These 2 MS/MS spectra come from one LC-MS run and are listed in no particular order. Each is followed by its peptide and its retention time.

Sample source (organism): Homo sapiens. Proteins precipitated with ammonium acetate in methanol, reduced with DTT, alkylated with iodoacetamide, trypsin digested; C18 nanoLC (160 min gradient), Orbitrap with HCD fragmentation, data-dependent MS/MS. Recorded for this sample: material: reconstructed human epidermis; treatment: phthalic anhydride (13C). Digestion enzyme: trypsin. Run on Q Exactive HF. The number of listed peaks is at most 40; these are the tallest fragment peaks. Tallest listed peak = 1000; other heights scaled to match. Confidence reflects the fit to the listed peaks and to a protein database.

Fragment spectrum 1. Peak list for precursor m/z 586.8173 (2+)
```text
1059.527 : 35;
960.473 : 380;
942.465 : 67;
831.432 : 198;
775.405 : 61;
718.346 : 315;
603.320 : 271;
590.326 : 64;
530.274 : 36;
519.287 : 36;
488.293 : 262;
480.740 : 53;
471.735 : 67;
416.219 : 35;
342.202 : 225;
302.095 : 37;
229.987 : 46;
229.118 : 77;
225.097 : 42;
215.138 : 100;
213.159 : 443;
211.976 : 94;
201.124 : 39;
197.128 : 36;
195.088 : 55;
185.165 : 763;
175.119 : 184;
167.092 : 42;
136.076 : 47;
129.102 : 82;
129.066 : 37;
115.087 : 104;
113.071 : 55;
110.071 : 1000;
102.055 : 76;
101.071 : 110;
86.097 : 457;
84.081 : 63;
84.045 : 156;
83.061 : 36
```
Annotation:
84.05  Imm-E-H2O
84.08  Imm-K-NH3
86.10  Imm-L/I
101.07  Imm-Q
102.06  Imm-E
175.12  y1
185.17  a2
201.12  int(VE-CO)
213.16  b2
229.12  int(VE)
342.20  b3
416.22  y7(2+)
471.74  y8-H2O(2+)
480.74  y8(2+)
488.29  y4
530.27  y9(2+)
603.32  y5
718.35  y6
831.43  y7
942.47  y8-H2O
960.47  y8
Best hit: LVEIDN(+0.98)GKQR - 99%
RT: 38.3 min

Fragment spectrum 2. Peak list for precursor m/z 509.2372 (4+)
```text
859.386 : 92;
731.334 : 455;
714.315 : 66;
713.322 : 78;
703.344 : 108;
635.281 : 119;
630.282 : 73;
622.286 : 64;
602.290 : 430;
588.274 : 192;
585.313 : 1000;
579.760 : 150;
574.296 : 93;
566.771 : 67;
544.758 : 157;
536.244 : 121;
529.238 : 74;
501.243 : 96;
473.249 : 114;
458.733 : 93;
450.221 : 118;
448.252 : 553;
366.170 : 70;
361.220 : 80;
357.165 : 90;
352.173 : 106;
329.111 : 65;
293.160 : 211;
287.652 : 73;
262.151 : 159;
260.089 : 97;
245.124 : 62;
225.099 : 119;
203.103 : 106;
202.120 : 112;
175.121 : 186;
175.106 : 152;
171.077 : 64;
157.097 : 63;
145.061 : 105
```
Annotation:
145.06  int(SG)
175.11  a2
175.12  y1
203.10  b2
225.10  int(HS)
245.12  y2-NH3
260.09  int(SGD)
262.15  y2
293.16  y5(2+)
357.17  b6-H2O(2+)
361.22  y3
366.17  b6(2+)
448.25  y4
450.22  y8-NH3(2+)
458.73  y8(2+)
473.25  b4
501.24  int(TRNE)
529.24  int(RNEE)
536.24  y10-NH3(2+)
544.76  y10(2+)
574.30  a5
579.76  y11-NH3(2+)
585.31  y5
588.27  y11(2+)
602.29  b5
713.32  b6-H2O
731.33  b6
859.39  b7
Best hit: TTRNEEQSGDSSR(+0.98)HSVSR - 90%
RT: 18.3 min